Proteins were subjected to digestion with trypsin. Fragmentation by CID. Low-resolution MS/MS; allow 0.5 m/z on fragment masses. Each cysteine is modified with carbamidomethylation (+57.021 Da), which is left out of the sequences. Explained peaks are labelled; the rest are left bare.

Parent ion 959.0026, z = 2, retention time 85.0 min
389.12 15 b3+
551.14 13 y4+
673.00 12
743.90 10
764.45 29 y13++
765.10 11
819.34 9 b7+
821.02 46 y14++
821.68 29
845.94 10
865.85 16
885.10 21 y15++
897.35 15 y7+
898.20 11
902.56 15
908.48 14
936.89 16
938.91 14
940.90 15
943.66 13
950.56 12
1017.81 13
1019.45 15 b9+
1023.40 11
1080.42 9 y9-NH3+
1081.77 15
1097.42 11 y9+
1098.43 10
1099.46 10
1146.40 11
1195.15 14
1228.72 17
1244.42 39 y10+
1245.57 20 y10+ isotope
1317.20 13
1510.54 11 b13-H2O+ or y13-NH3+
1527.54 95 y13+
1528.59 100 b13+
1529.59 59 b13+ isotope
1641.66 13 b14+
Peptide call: FQIPSVFTVCVSYLQK via the M+1 peak [0.90]
Calculated monoisotopic mass: 1914.9914 Da
Bond coverage: 9 of 15
Observed mass: 1915.991 Da (M+1 peak)